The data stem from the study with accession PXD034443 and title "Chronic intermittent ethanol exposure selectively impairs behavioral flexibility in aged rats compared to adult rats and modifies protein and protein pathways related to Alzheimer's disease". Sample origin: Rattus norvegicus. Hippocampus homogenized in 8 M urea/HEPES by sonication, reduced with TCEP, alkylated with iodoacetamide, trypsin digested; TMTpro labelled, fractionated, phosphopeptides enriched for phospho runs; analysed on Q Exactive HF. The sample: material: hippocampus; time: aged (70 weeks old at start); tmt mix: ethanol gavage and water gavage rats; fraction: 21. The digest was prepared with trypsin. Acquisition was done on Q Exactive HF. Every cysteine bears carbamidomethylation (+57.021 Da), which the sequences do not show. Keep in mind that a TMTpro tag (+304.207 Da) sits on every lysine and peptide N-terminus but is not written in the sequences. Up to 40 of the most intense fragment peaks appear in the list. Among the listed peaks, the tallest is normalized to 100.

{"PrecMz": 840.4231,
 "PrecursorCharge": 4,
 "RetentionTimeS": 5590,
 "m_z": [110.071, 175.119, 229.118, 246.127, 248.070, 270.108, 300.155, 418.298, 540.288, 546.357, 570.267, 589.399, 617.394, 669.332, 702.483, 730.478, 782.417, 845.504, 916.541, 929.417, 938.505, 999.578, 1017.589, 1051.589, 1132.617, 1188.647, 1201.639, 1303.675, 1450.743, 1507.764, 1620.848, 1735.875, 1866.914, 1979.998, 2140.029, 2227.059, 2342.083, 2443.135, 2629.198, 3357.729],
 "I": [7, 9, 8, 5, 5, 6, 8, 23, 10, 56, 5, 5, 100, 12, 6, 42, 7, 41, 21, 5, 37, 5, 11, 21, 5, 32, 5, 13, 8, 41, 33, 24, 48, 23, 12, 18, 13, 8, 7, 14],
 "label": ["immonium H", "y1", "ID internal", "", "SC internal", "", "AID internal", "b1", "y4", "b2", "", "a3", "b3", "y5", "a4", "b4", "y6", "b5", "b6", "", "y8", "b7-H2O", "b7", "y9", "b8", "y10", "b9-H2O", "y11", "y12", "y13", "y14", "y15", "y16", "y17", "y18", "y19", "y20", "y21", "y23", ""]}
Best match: IQAIDATDSCIMDIGFDHLVGLEHVER, 0.99
Modifications: only the fixed ones; Elemental formula: C139[13C]7H233N37[15N]2O47S2; Backbone bonds with an ion: 23 of 26; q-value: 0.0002; Source protein: ATP synthase subunit s, mitochondrial (Dmac2l, Q5XIM4); Residues: 87-113; Neutral mass: 3357.663 Da